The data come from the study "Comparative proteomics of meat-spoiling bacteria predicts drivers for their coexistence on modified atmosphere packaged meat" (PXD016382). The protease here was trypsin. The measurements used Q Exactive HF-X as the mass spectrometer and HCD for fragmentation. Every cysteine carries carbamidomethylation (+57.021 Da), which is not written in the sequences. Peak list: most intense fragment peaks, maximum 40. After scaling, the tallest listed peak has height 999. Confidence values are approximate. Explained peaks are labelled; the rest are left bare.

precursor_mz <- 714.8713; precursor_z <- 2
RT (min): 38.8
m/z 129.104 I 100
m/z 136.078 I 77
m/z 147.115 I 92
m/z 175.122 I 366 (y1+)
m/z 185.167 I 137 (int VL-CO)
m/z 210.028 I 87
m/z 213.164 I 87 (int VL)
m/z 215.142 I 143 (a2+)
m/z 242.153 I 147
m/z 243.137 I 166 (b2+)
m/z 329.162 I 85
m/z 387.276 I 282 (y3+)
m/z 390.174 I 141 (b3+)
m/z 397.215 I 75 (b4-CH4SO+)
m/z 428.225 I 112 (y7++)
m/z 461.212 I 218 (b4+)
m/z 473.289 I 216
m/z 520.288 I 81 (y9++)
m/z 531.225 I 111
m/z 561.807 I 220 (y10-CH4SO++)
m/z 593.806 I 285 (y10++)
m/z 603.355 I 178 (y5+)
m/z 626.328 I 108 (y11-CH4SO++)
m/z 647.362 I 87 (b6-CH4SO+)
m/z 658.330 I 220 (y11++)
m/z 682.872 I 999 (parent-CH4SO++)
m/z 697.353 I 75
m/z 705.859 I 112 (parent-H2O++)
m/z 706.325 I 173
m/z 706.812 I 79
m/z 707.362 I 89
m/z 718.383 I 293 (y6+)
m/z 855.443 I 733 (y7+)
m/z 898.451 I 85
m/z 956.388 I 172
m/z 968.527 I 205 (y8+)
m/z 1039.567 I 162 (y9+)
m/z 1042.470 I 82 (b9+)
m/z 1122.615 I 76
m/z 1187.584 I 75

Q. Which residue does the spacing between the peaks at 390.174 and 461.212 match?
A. The observed gap, 71.038, agrees with the residue mass of alanine (A), 71.037.

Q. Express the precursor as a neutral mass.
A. 1427.728 Da, which is the difference m/z − 1.00728 multiplied by 2.

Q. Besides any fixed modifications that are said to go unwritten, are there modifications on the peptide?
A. Yes, record oxidation on M3.

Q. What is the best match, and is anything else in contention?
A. IEM(ox)ALHDTDVLR - secure, 99%

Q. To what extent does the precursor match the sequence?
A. The theoretical value, m/z 714.8612, yields a relative error of +14.1 ppm.

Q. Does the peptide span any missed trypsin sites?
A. It has none.

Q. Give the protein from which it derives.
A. Formate acetyltransferase (pflB, A0A2X0QM41, Brochothrix thermosphacta), residues 510 to 521 (other genes whose proteins hold it: 1).